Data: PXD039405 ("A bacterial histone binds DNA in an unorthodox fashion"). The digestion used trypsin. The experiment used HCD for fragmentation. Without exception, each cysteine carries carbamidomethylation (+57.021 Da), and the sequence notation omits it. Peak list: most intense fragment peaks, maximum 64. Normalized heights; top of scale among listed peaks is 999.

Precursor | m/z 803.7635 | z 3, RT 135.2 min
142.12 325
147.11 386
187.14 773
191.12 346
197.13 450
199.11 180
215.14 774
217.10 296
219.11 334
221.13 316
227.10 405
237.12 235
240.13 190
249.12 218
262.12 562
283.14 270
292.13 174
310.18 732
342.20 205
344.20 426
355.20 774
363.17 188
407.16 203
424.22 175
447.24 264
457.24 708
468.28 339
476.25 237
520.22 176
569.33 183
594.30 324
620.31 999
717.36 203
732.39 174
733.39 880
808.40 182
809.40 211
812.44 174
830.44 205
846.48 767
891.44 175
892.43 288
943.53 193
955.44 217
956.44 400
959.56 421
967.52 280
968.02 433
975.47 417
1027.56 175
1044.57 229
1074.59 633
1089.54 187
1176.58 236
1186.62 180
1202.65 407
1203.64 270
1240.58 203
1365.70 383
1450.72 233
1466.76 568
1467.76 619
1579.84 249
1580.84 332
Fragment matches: y1 +K = 147.11, y2 +Y = 310.18, y3 +F = 457.24, y4 +Y = 620.31, y5 +L = 733.39, y6 +L = 846.48, y7 +L = 959.56, y8 +D = 1074.59, y9 +Q = 1202.65, y10 +Y = 1365.70, y11 +T = 1466.76, y12 +I = 1579.84, y15++ +PEK = 967.52, y17+++ +FN = 732.39, b2 +IT = 215.14, b4 +FN = 476.25, b7 +PEK = 830.44, b8 +I = 943.53, b9 +T = 1044.57, b12 +YQD = 1450.72, b2-H2O = 197.13, b3-H2O = 344.20, b16-H2O++ = 968.02, a2 = 187.14, internal-PE-CO = 199.11, internal-TF-CO = 221.13, internal-PE = 227.10, internal-TF = 249.12, internal-FN = 262.12, internal-YQ = 292.13, internal-DLL = 342.20, internal-PEK = 355.20, internal-TFN = 363.17, internal-YQD = 407.16, internal-LYF = 424.22, internal-PEKI = 468.28, y11 iso1 = 1467.76, y12 iso1 = 1580.84
Sequences that fit:
1) ITFNPEKITYQDLLLYFYK (prob. 0.99)
Mods: none | Elemental formula: C118H173N23O31 | Monoisotopic mass: 2408.2668 Da | Error: +0.8 ppm | Backbone bonds with an ion: 14 of 18 | Protein match: Peptide methionine sulfoxide reductase MsrA (msrA, Q6MP12) | Location: 92-110 | Precursor neutral mass: 2408.269 Da